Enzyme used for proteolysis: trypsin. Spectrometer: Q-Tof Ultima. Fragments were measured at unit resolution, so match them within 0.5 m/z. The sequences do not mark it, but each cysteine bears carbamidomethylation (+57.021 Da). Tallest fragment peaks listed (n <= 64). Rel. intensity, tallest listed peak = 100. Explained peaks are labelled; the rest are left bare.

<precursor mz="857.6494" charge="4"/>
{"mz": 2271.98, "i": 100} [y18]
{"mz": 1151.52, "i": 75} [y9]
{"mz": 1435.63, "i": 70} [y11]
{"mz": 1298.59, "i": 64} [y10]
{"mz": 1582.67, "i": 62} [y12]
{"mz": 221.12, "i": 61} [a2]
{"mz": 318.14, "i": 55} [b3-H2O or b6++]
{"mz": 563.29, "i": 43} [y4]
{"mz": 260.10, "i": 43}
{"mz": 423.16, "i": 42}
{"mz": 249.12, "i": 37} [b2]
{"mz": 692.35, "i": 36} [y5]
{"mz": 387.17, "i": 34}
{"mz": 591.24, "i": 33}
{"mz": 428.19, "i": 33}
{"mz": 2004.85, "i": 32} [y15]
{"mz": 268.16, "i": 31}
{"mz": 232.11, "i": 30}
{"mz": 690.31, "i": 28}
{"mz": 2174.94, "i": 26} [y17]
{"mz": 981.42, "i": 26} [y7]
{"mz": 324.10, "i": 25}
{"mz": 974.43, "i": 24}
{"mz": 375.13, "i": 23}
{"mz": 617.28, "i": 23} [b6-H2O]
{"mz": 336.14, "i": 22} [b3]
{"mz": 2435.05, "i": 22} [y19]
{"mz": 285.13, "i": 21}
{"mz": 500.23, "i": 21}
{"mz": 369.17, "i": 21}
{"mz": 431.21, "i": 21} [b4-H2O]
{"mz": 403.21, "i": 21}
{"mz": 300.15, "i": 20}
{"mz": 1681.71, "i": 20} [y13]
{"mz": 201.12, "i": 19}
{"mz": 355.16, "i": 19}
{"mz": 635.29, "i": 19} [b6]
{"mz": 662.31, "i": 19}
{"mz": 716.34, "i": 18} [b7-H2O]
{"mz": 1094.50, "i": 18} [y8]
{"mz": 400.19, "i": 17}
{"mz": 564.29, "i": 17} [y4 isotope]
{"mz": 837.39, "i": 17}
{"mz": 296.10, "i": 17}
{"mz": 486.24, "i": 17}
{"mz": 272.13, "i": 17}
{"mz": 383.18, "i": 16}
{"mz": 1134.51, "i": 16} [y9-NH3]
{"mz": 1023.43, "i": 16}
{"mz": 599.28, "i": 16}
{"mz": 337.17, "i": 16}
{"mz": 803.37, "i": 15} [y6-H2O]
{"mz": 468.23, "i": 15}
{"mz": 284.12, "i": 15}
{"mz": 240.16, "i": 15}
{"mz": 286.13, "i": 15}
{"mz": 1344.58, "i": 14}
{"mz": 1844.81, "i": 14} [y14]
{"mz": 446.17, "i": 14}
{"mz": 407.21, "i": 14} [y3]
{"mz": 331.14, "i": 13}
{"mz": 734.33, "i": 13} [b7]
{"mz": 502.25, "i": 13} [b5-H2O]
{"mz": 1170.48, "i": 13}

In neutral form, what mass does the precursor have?
3426.568 Da, calculated as (m/z − 1.00728) × 4.

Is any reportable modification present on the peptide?
Negative.

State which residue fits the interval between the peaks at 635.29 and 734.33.
For a gap of 99.04, the match is valine (V), with residue mass 99.07.

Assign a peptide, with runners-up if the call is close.
#1 TFSLADVCVYPGICYVFHFGLCEERYPK (very high)

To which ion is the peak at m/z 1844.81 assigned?
The peak at m/z 1844.81 is the ion y14, which here means the last 14 residues (YVFHFGLCEERYPK), charge 1+.

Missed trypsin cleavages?
1 altogether: after R25.

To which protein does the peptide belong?
Glutathione S-transferase (Q6USB8), residues 149 to 176.

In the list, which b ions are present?
b2, b3, b6 and b7.